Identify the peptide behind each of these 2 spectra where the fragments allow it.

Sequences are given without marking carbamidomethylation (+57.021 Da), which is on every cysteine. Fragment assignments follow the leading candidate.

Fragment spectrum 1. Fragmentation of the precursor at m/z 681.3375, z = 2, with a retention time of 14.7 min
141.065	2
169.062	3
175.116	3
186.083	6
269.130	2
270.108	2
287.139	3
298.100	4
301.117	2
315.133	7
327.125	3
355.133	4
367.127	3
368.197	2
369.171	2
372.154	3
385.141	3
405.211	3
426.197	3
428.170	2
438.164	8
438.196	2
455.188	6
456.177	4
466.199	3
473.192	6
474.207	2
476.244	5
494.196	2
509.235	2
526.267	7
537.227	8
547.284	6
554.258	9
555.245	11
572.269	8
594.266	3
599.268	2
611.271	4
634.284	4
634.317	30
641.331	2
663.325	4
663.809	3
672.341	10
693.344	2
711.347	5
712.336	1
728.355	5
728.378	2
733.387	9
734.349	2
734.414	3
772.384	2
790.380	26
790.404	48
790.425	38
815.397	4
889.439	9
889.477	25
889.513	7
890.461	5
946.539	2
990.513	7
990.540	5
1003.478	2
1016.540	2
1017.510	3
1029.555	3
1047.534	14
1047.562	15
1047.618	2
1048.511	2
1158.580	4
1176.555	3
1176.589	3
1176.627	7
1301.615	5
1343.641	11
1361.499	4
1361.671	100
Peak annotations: b2-NH3 = 169.062 | y1 = 175.116 | a3 = 287.139 | b3-NH3 = 298.100 | int(NEG) = 301.117 | b3 = 315.133 | b4 = 372.154 | y3 = 405.211 | b5-H2O = 455.188 | b5-NH3 = 456.177 | b5 = 473.192 | y4 = 476.244 | y5 = 547.284 | b6-H2O = 554.258 | b6-NH3 = 555.245 | b6 = 572.269 | b7-H2O = 611.271 | y6 = 634.317 | precursor-H2O²⁺ = 672.341 | b8 = 728.355 | y7 = 733.387 | y8-H2O = 772.384 | y8 = 790.404 | b9 = 815.397 | y9 = 889.477 | y10 = 990.513 | y11 = 1047.534 | y12-H2O = 1158.580 | y12 = 1176.589 | precursor = 1361.671
Potential peptides:
  ANEGTVGVSAATER (very strong, 99%)

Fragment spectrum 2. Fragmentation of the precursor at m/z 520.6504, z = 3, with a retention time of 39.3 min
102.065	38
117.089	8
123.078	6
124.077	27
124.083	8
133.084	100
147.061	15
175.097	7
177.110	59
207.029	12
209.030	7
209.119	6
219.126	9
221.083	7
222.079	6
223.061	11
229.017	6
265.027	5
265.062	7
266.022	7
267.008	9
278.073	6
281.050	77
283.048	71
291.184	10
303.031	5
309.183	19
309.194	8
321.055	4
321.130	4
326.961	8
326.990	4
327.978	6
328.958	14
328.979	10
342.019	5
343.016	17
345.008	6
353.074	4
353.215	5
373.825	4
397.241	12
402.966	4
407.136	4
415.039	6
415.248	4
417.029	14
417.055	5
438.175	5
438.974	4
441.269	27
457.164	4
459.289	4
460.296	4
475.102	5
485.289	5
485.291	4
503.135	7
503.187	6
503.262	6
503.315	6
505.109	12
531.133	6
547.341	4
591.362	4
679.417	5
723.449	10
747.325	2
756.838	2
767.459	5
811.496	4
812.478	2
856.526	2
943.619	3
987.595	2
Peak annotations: none made
Potential peptides: no confident match

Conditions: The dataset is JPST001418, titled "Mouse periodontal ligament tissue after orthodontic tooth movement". Sampled organism(s): Mus musculus. The study profiles the extracellular matrix proteome of mouse molar periodontal ligament and how it changes under mechanical loading. Orthodontic tooth movement was induced with a coil spring for 14 days, the contralateral molar served as control, and the mesial (compression) and distal (tension) sides of the ligament were laser-microdissected and analysed separately. The proteins had been digested by trypsin. Spectra were acquired on TripleTOF 5600.